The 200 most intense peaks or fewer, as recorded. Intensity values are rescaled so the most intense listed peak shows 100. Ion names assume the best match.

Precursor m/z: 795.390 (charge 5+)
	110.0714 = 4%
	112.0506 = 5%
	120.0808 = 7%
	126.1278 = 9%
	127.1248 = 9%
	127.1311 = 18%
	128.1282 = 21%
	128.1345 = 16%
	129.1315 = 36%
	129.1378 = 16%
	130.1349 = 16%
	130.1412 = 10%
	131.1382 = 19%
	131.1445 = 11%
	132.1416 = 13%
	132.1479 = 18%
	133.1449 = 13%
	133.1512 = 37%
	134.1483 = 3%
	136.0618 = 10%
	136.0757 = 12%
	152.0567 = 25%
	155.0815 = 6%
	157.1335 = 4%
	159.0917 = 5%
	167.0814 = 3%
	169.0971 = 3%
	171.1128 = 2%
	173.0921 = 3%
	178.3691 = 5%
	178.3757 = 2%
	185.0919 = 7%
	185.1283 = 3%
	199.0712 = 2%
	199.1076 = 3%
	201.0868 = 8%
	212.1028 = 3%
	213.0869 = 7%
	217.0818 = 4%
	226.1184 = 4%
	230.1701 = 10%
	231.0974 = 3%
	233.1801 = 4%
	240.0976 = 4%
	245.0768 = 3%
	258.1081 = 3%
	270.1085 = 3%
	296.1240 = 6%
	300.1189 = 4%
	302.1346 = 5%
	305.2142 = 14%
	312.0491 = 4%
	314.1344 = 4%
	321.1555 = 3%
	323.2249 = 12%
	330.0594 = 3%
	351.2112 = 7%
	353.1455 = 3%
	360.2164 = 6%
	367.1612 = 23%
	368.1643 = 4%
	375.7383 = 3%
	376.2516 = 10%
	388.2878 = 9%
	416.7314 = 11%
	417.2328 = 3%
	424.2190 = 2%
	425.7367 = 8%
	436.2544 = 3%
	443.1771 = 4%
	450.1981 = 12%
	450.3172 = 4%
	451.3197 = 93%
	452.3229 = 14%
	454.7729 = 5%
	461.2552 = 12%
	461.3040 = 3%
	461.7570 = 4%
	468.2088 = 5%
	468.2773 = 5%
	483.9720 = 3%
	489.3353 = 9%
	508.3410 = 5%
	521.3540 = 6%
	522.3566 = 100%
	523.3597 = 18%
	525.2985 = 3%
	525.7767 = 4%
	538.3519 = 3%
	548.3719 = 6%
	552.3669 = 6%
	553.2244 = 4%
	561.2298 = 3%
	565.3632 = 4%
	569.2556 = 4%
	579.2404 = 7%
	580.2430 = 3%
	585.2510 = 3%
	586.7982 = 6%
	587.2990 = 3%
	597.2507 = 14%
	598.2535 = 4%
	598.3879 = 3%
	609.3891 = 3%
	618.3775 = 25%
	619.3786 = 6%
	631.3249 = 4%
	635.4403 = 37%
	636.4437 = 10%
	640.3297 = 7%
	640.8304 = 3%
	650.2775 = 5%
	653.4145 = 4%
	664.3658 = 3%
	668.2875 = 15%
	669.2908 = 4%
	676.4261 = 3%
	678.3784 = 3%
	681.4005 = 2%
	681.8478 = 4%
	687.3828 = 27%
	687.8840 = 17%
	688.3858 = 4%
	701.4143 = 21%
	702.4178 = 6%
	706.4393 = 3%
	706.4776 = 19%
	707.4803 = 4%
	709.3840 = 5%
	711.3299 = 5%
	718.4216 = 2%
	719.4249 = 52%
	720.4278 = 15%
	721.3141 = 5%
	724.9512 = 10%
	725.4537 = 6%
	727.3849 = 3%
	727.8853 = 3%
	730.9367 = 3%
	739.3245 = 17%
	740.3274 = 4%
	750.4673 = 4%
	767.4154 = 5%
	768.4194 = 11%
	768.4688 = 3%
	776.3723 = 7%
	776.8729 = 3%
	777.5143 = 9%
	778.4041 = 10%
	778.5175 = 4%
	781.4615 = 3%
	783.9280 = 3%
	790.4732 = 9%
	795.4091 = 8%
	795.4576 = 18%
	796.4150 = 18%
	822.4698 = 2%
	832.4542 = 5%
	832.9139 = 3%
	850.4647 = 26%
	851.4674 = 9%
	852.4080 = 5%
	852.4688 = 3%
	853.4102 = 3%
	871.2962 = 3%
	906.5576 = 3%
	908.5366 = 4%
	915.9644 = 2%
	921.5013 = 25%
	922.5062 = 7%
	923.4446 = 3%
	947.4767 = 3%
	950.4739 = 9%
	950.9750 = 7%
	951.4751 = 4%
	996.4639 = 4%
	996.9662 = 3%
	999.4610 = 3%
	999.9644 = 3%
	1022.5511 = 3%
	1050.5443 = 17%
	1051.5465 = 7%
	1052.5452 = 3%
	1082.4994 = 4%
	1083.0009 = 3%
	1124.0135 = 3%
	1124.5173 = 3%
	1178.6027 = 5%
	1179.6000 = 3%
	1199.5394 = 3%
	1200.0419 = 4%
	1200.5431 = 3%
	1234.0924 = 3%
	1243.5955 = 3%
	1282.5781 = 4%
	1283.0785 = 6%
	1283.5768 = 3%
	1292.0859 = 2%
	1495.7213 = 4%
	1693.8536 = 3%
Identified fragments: 110.0714 -> immonium H | 126.1278 -> reporter | 127.1248 -> reporter | 127.1311 -> reporter | 128.1282 -> reporter | 128.1345 -> reporter | 129.1315 -> reporter | 129.1378 -> reporter | 130.1349 -> reporter | 130.1412 -> reporter | 131.1382 -> reporter | 131.1445 -> reporter | 132.1416 -> reporter | 132.1479 -> reporter | 133.1449 -> reporter | 133.1512 -> reporter | 134.1483 -> reporter | 155.0815 -> int PG | 157.1335 -> int AL-CO | 167.0814 -> int PS-H2O | 171.1128 -> int TP-CO | 173.0921 -> int AE-CO | 185.0919 -> int PS | 185.1283 -> int AL | 199.0712 -> int TD-H2O | 199.1076 -> int TP | 201.0868 -> int AE | 213.0869 -> int PD | 217.0818 -> int TD | 231.0974 -> int ET | 240.0976 -> int EQ-H2O | 258.1081 -> int EQ | 270.1085 -> int GPD | 296.1240 -> int PDT-H2O | 302.1346 -> int TEA | 305.2142 -> tag ion | 314.1344 -> int PDT | 367.1612 -> int PGPD | 368.1643 -> int PGPD 13C | 376.2516 -> b1 | 443.1771 -> int PDTE | 451.3197 -> y1 | 452.3229 -> y1 13C | 468.2088 -> int PGPDT | 489.3353 -> b2 | 522.3566 -> y2 | 523.3597 -> y2 13C | 585.2510 -> int PDTEAA | 597.2507 -> int PGPDTE | 598.2535 -> int PGPDTE 13C | 618.3775 -> b3 | 619.3786 -> b3 13C | 635.4403 -> y3 | 636.4437 -> y3 13C | 678.3784 -> y11-H2O++ | 687.3828 -> y11++ | 687.8840 -> y11++ 13C | 688.3858 -> y11++ 13C2 | 701.4143 -> b4-H2O | 702.4178 -> b4-H2O 13C | 706.4776 -> y4 | 707.4803 -> y4 13C | 719.4249 -> b4 | 720.4278 -> b4 13C | 777.5143 -> y5 | 778.5175 -> y5 13C | 822.4698 -> a5 | 832.4542 -> b5-H2O | 850.4647 -> b5 | 851.4674 -> b5 13C | 852.4688 -> b5 13C2 | 906.5576 -> y6 | 915.9644 -> b14++ | 921.5013 -> b6 | 922.5062 -> b6 13C | 950.4739 -> b15-H3PO4++ | 950.9750 -> b15-H3PO4++ 13C | 951.4751 -> b15-H3PO4++ 13C2 | 999.4610 -> b15++ | 999.9644 -> b15++ 13C | 1022.5511 -> a7 | 1050.5443 -> b7 | 1051.5465 -> b7 13C | 1052.5452 -> b7 13C2 | 1082.4994 -> b17-H2O++ | 1083.0009 -> b17-H2O++ 13C | 1178.6027 -> b8 | 1179.6000 -> b8 13C | 1199.5394 -> b19++ | 1200.0419 -> b19++ 13C | 1200.5431 -> b19++ 13C2 | 1292.0859 -> b21-NH3++ | 1495.7213 -> b11 | 1693.8536 -> b13
Ranking:
1. (tmtpro)-ALETMAEQTTDVVHS(ph)PSTDTTPGPDTEAALAK(tmtpro) [80%]
2. (tmtpro)-ALETMAEQTT(ph)DVVHSPSTDTTPGPDTEAALAK(tmtpro) [5%]
3. none of these [15%]
The peaks do not settle the modification site.
Protein match: Microtubule-associated protein 4 (Map4, P27546); Organism: Mus musculus

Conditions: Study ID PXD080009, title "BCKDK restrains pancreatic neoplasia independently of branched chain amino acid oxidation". The sample is from Mus musculus. Conditions of this sample: material: pancreas tissue; extract: phosphopeptide enrichment (Fe-NTA). Proteolysis was carried out with trypsin. Measured on Orbitrap Fusion Lumos (HCD).